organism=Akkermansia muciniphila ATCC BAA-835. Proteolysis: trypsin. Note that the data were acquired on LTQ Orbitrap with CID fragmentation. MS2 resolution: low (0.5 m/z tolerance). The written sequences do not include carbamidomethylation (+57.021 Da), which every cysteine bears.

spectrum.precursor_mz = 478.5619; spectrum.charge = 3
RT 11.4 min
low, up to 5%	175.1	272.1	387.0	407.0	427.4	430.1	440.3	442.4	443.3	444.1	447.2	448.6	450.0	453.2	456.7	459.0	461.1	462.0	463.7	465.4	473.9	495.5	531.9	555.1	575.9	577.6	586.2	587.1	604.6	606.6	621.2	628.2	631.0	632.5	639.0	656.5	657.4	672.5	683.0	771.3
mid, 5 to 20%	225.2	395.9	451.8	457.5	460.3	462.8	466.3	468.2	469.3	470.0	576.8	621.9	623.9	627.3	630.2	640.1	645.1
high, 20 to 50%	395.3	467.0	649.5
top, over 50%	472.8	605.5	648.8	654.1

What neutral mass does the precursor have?
It is 1432.664 Da, since (m/z − 1.00728) × 3 gives that value.

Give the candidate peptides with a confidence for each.
HSGYAENACLRR
Confidence: 0.99

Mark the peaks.
648.8 (y11(2+)), 472.8 (precursor-18(3+)), 605.5 (y10(2+)), 395.3 (y6(2+)), 627.3 (b6-18), 645.1 (b6), 225.2 (b2), 175.1 (y1), 628.2 (b6-18 isotope)